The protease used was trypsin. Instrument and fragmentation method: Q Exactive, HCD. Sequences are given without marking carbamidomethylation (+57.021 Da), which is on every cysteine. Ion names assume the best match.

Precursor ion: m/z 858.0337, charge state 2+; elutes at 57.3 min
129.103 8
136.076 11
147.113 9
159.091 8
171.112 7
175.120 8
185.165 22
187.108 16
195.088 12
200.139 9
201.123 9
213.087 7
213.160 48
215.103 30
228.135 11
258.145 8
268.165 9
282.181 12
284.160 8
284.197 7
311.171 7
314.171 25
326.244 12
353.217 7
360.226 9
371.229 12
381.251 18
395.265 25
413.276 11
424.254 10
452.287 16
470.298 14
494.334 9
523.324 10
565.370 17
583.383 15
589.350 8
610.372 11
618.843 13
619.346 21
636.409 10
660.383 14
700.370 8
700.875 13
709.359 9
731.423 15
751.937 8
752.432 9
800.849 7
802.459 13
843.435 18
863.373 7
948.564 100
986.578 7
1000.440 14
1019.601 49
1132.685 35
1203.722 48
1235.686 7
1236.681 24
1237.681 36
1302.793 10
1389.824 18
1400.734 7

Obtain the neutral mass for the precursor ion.
Neutral mass: 1714.053 Da; formula: (m/z − 1.00728) × 2.

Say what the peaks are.
147.113 -> y1+ | 360.226 -> y4+ | 610.372 -> y6+ | 948.564 -> y9+ | 1019.601 -> y10+ | 1132.685 -> y11+ | 1203.722 -> y12+ | 1302.793 -> y13+ | 1389.824 -> y14+ | 213.160 -> b2+ | 326.244 -> b3+ | 413.276 -> b4+ | 583.383 -> b6+ | 129.103 -> y1-H2O+ | 200.139 -> y2-H2O+ | 201.123 -> y2-NH3+ | 395.265 -> b4-H2O+ | 494.334 -> b5-H2O+ | 565.370 -> b6-H2O+ | 185.165 -> a2+ | 171.112 -> int. VA | 187.108 -> int. SV | 258.145 -> int. SVA | 282.181 -> int. LAP | 284.197 -> int. VAL | 353.217 -> int. ALAP | 371.229 -> int. ISVA | 589.350 -> int. PQLHI | 660.383 -> int. PQLHIA

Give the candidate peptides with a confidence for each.
VLISVALAPQLHIAAAK (confident, 99%)

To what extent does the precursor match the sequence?
m/z calculated: 858.0325. Resulting error: +1.4 ppm.

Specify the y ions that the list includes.
y1, y4, y6, y9, y10, y11, y12, y13 and y14.